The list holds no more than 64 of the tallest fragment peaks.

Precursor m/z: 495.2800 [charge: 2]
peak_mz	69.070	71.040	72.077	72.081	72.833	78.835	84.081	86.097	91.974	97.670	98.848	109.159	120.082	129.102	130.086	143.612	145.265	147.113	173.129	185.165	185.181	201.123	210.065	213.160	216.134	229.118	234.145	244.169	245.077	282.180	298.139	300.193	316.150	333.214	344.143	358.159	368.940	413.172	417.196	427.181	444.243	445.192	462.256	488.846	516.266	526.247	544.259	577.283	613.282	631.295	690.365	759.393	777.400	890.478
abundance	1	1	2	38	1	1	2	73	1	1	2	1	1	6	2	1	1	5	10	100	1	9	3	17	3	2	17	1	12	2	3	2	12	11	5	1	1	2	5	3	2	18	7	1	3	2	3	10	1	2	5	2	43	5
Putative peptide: VISLDEVSK (very strong, 99%)
Mods: none
Molecular formula: C43H76N10O16
Theoretical neutral mass: 988.5441 Da
Precursor error: +1.4 ppm
Intensity explained: 90%
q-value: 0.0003
Taxon: Caenorhabditis elegans
Neutral mass: 988.545 Da
Order not shown by the fragments: none
Ion assignments: 147.113 y1 | 234.145 y2 | 333.214 y3 | 462.256 y4 | 577.283 y5 | 690.365 y6 | 777.400 y7 | 890.478 y8 | 213.160 b2 | 300.193 b3 | 129.102 y1-H2O | 130.086 y1-NH3 | 216.134 y2-H2O | 444.243 y4-H2O | 759.393 y7-H2O | 282.180 b3-H2O | 185.165 a2 | 173.129 internal-IS-CO | 201.123 internal-IS | 229.118 internal-LD | 245.077 internal-DE | 298.139 internal-SLD-H2O | 316.150 internal-SLD | 344.143 internal-DEV | 358.159 internal-LDE | 445.192 internal-SLDE | 72.081 immonium V | 84.081 immonium K-NH3 | 86.097 immonium L/I

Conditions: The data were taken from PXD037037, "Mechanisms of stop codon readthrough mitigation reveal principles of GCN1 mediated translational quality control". The study covers Caenorhabditis elegans and Homo sapiens. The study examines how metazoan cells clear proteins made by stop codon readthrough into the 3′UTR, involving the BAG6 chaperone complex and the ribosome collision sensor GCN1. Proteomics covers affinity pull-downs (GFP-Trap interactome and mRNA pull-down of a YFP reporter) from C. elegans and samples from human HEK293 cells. The protease here was trypsin. Precursors were fragmented using HCD; instrument: Q Exactive HF.